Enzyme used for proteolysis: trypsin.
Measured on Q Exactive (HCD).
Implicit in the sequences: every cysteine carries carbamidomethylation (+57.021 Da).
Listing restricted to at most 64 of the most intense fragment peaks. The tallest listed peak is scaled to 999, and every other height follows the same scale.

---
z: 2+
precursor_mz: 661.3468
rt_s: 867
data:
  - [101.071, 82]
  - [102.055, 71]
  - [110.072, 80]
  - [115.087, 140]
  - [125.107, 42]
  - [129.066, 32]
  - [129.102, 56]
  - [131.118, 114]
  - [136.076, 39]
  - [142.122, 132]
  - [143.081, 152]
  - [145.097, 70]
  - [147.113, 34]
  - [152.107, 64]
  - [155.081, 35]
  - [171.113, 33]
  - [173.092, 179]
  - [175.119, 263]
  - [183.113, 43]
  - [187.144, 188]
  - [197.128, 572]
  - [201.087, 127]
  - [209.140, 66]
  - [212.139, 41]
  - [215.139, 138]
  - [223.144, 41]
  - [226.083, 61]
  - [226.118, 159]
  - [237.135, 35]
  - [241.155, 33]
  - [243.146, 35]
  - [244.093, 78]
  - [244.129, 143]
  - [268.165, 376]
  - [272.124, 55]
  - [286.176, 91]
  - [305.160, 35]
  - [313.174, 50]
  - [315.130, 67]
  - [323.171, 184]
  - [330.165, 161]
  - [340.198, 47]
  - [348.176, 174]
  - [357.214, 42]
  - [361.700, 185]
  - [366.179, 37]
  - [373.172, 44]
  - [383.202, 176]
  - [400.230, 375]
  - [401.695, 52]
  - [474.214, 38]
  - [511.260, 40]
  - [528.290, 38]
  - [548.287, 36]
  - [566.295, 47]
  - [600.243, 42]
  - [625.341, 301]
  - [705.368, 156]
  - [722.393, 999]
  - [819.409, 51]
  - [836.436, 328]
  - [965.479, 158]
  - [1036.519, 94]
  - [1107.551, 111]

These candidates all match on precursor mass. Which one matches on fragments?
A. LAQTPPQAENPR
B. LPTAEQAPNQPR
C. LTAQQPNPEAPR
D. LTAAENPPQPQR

Option D: LTAAENPPQPQR.

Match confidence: very strong, 99%
Peaks accounted for: 101.071 (Imm-Q), 102.055 (Imm-E), 115.087 (int. AA-CO), 143.081 (int. AA), 145.097 (int. TA-CO), 155.081 (int. TA-H2O), 173.092 (int. TA), 175.119 (y1), 187.144 (a2), 197.128 (b2-H2O), 201.087 (int. AE), 215.139 (b2), 226.083 (int. EN-H2O), 226.118 (int. PQ), 244.093 (int. EN), 244.129 (int. TAA), 268.165 (b3-H2O), 272.124 (int. AAE), 286.176 (b3), 315.130 (int. AEN), 323.171 (int. PPQ), 357.214 (b4), 361.700 (y6²⁺), 373.172 (int. TAAE), 383.202 (y3-NH3), 400.230 (y3), 511.260 (y4-NH3), 528.290 (y4), 625.341 (y5), 705.368 (y6-NH3), 722.393 (y6), 819.409 (y7-NH3), 836.436 (y7), 965.479 (y8), 1036.519 (y9), 1107.551 (y10)